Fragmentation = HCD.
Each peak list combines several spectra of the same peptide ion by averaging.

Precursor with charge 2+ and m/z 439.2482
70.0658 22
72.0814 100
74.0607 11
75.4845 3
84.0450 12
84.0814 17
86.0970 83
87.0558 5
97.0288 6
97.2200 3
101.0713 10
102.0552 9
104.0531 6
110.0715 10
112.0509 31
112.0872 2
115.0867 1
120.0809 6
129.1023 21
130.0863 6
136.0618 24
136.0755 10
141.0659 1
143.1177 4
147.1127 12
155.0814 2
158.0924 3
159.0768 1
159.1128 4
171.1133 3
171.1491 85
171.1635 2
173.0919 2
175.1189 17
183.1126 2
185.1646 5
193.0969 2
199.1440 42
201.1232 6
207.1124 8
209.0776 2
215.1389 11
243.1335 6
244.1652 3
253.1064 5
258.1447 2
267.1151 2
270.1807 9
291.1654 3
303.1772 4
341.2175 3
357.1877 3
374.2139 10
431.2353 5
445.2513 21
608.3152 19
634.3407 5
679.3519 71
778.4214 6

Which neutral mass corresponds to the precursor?
Take the m/z, subtract 1.00728, multiply what remains by 2, and you get 876.482 Da.

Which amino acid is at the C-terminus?
Arginine, R.

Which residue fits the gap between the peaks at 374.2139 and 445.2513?
The separation is 71.0374, consistent with alanine (A) at residue mass 71.0371.

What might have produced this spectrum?
VVAYAAGAR
Confidence: 99%
Lower-ranked matches: n/a

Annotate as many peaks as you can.
imm(V) at 72.08; a2+ at 171.15; y7+ at 679.35; b2+ at 199.14; y5+ at 445.25; y6+ at 608.32; y1+ at 175.12; imm(Y) at 136.08; y4+ at 374.21; b3+ at 270.18; y8+ at 778.42; internal VA-CO at 143.12; y3+ at 303.18; y1-NH3+ at 158.09; internal VA at 171.11; y4-NH3+ at 357.19; imm(R-NH3) at 112.09

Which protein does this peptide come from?
Large ribosomal subunit protein uL4 (rplD, P60723), residues 32 to 40.